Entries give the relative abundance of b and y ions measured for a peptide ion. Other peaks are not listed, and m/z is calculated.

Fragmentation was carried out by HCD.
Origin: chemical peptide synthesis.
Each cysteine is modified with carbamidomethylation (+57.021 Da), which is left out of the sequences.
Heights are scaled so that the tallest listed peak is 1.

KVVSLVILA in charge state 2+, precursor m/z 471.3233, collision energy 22
  203.14 -> 0.30 y2
  313.72 -> 0.01 b6^2+
  316.22 -> 0.03 y3
  327.24 -> 0.02 b3
  370.26 -> 0.18 b7^2+
  415.29 -> 0.01 y4
  426.80 -> 0.13 b8^2+
  527.36 -> 0.04 b5
  626.42 -> 0.29 b6
  739.51 -> 1.00 b7
  852.59 -> 0.09 b8

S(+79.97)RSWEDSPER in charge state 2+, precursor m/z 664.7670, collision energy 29
  175.12 -> 0.17 y1
  324.11 -> 0.05 b2
  401.21 -> 0.06 y3
  488.25 -> 1.00 y4
  581.27 -> 0.28 y9^2+
  603.27 -> 0.10 y5
  732.32 -> 0.04 y6
  841.29 -> 0.17 b6
  918.40 -> 0.06 y7
  928.32 -> 0.04 b7
  1005.43 -> 0.13 y8

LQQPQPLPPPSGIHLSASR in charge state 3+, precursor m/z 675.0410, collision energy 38
  175.12 -> 0.11 y1
  242.15 -> 0.42 b2
  262.15 -> 0.04 y2
  333.19 -> 0.01 y3
  335.69 -> 0.07 y6^2+
  370.21 -> 0.11 b3
  420.22 -> 0.11 y4
  420.74 -> 0.03 y8^2+
  464.25 -> 0.05 y9^2+
  467.26 -> 0.02 b4
  512.78 -> 0.28 y10^2+
  533.30 -> 0.13 y5
  561.31 -> 1.00 y11^2+
  595.32 -> 0.04 b5
  609.83 -> 0.50 y12^2+
  670.36 -> 0.13 y6
  692.37 -> 0.02 b6
  783.45 -> 0.01 y7
  840.47 -> 0.05 y8
  927.50 -> 0.10 y9
  1024.55 -> 0.43 y10
  1121.61 -> 0.32 y11
  1218.66 -> 0.50 y12
  1331.74 -> 0.02 y13
  1428.80 -> 0.12 y14

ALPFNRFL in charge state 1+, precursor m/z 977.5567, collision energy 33
  185.13 -> 0.08 b2
  282.18 -> 0.18 b3
  435.27 -> 0.24 y3
  543.29 -> 0.14 b5
  549.31 -> 0.16 y4
  699.39 -> 1.00 b6
  793.44 -> 0.56 y6
  846.46 -> 0.28 b7

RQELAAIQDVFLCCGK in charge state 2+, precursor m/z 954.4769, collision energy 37
  147.11 -> 0.19 y1
  204.13 -> 0.37 y2
  285.17 -> 0.05 b2
  364.16 -> 0.76 y3
  414.21 -> 0.15 b3
  513.27 -> 0.15 b9^2+
  524.20 -> 0.63 y4
  527.29 -> 0.13 b4
  598.33 -> 0.17 b5
  637.28 -> 0.21 y5
  669.37 -> 0.44 b6
  782.45 -> 0.36 b7
  784.35 -> 0.10 y6
  910.51 -> 0.13 b8
  1025.54 -> 1.00 b9
  1124.61 -> 0.19 b10
  1271.67 -> 0.17 b11
  1384.76 -> 0.08 b12

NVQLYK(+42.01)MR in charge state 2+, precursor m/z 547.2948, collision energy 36
  175.12 -> 0.19 y1
  214.12 -> 0.20 b2
  306.16 -> 0.16 y2
  320.17 -> 0.04 y4^2+
  342.18 -> 0.16 b3
  455.26 -> 0.01 b4
  476.26 -> 0.24 y3
  639.33 -> 0.64 y4
  752.41 -> 0.65 y5
  880.47 -> 1.00 y6

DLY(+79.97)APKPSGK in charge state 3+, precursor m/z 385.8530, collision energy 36
  147.11 -> 0.13 y1
  194.61 -> 0.06 y4^2+
  204.13 -> 0.23 y2
  229.12 -> 0.05 b2
  291.17 -> 0.30 y3
  307.19 -> 0.24 y6^2+
  342.71 -> 0.08 y7^2+
  388.22 -> 1.00 y4
  464.22 -> 0.02 y8^2+
  472.15 -> 0.06 b3
  516.31 -> 0.11 y5
  613.37 -> 0.28 y6
  684.40 -> 0.05 y7

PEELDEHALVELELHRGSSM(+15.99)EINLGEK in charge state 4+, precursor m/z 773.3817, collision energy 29
  147.11 -> 0.33 y1
  227.10 -> 0.33 b2
  333.18 -> 0.22 y3
  356.15 -> 0.22 b3
  425.68 -> 0.78 b7^2+
  461.20 -> 1.00 b8^2+
  517.74 -> 0.33 b9^2+
  567.28 -> 0.22 b10^2+
  584.26 -> 0.22 b5
  631.80 -> 0.22 b11^2+
  737.36 -> 0.22 y13^2+
  793.41 -> 0.11 y21^3+
  793.90 -> 0.22 y14^2+
  836.42 -> 0.22 y22^3+
  858.42 -> 0.33 y15^2+
  914.96 -> 0.22 y16^2+
  949.47 -> 0.22 y8
  955.47 -> 0.22 y25^3+
  979.49 -> 0.33 y17^2+
  998.49 -> 0.22 y26^3+
  1029.02 -> 0.33 y18^2+
  1085.56 -> 0.22 y19^2+
  1121.08 -> 0.11 y20^2+

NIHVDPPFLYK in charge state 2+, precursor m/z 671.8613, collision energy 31
  147.11 -> 0.19 y1
  228.13 -> 0.02 b2
  310.18 -> 0.20 y2
  365.19 -> 0.32 b3
  387.20 -> 0.04 b7^2+
  423.26 -> 0.06 y3
  464.26 -> 0.09 b4
  558.30 -> 0.39 y9^2+
  579.29 -> 0.27 b5
  614.84 -> 0.02 y10^2+
  667.38 -> 0.06 y5
  676.34 -> 0.04 b6
  764.43 -> 1.00 y6
  879.46 -> 0.16 y7
  920.46 -> 0.10 b8
  978.53 -> 0.10 y8
  1033.55 -> 0.07 b9
  1115.59 -> 0.09 y9
  1196.61 -> 0.03 b10

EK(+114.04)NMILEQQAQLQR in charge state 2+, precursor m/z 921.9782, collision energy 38
  175.12 -> 0.28 y1
  303.18 -> 0.13 y2
  372.19 -> 0.14 b2
  416.26 -> 0.17 y3
  486.23 -> 0.12 b3
  544.32 -> 0.16 y4
  615.36 -> 0.19 y5
  617.27 -> 0.04 b4
  743.42 -> 0.20 y6
  871.47 -> 0.39 y7
  1000.52 -> 0.51 y8
  1113.60 -> 1.00 y9
  1226.69 -> 0.39 y10
  1357.73 -> 0.20 y11
  1471.77 -> 0.25 y12

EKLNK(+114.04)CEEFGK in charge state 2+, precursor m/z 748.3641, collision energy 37
  147.11 -> 0.38 y1
  204.13 -> 1.00 y2
  258.14 -> 0.17 b2
  351.20 -> 0.73 y3
  371.23 -> 0.40 b3
  480.25 -> 0.27 y4
  485.27 -> 0.05 b4
  609.29 -> 0.16 y5
  683.84 -> 0.10 y10^2+
  727.41 -> 0.07 b5
  769.32 -> 0.56 y6
  1011.46 -> 0.32 y7
  1016.48 -> 0.07 b7
  1125.50 -> 0.37 y8
  1145.53 -> 0.08 b8
  1238.58 -> 0.36 y9